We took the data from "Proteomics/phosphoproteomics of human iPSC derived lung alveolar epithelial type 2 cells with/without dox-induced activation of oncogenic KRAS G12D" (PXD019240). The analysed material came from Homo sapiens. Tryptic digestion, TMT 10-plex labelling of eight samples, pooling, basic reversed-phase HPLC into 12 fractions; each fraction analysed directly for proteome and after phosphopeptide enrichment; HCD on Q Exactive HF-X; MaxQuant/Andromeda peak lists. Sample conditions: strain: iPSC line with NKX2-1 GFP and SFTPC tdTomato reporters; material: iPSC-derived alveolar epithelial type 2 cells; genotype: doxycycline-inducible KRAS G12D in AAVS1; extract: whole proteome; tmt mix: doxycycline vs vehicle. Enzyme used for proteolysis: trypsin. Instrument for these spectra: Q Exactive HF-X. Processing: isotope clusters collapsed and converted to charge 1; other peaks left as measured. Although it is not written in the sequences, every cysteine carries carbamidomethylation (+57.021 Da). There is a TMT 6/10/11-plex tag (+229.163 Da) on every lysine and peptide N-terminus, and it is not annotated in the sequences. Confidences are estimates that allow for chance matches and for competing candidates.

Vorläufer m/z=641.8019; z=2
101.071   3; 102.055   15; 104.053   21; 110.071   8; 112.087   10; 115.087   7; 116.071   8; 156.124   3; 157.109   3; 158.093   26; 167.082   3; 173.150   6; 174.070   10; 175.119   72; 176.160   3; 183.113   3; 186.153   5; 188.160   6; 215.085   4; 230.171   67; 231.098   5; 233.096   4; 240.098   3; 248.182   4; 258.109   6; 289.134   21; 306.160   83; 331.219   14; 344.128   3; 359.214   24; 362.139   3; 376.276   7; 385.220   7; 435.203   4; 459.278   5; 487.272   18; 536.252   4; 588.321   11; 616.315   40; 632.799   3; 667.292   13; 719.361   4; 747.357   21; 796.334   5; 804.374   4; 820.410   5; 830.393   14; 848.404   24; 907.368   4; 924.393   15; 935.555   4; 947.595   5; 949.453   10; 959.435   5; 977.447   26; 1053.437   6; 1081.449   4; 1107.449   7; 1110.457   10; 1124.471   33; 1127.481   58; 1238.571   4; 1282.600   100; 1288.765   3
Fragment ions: 101.071 = Imm-Q | 102.055 = Imm-E | 104.053 = Imm-M | 112.087 = Imm-R-NH3 | 157.109 = y(1)-H2O | 158.093 = y(1)-NH3 | 175.119 = y(1) | 215.085 = int(MT-H2O) | 230.171 = tag ion | 231.098 = int(TE) | 233.096 = int(MT) | 240.098 = int(QE-H2O) | 258.109 = int(QE) | 289.134 = y(2)-NH3 | 306.160 = y(2) | 331.219 = a(1) | 344.128 = int(EMT-H2O) | 359.214 = b(1) | 362.139 = int(EMT) | 435.203 = y(3) | 459.278 = a(2) | 487.272 = b(2) | 536.252 = y(4) | 588.321 = a(3) | 616.315 = b(3) | 632.799 = prec-H2O 2+ | 667.292 = y(5) | 719.361 = a(4) | 747.357 = b(4) | 796.334 = y(6) | 820.410 = a(5) | 830.393 = b(5)-H2O | 848.404 = b(5) | 907.368 = y(7)-NH3 | 924.393 = y(7) | 949.453 = a(6) | 959.435 = b(6)-H2O | 977.447 = b(6) | 1282.600 = prec
Top candidate: EQEMTEMR (0.99)
PTMs: only the fixed ones | Theoretical neutral mass: 1281.5896 Da | Precursor error: -0.3 ppm | Matched intensity: 77% | Backbone bonds with an ion: 7 of 7 | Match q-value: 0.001 | Protein: Lamin-B2 (LMNB2, Q03252) | Position in protein: 357-364 | Species: Homo sapiens | Neutral mass: 1281.589 Da